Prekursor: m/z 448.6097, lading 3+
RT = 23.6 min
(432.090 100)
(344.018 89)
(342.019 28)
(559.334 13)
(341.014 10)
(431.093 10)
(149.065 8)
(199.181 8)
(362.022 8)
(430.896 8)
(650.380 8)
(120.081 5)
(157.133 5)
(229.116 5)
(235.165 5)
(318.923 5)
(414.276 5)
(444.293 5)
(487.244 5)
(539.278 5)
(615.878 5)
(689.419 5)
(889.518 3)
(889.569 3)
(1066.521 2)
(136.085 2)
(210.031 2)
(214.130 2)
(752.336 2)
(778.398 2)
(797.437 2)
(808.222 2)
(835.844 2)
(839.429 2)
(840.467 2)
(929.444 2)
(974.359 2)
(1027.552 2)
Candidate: LLDLSLKSDVIK, probability 90%
Mods: none | Formula: C61H110N14O19 | Calculated monoisotopic mass: 1342.8072 Da | Mass error: +0.1 ppm | Intensity explained: 9% | Backbone bonds with an ion: 4 of 11 | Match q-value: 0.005 | Observed mass: 1342.807 Da | Order not fixed by the main ion series: D3-L4, S5-L6, K7-K12
Marked peaks:
  199.181 a2
  559.334 y10++
  615.878 y11++
  689.419 y6
  889.518 y8

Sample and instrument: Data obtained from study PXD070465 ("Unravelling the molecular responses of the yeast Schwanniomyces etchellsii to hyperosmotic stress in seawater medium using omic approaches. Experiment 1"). The sample: organism: Schwanniomyces etchellsii; strain: CECT 11406; material: yeast cells. Proteolysis: trypsin. Measured on TripleTOF 6600+.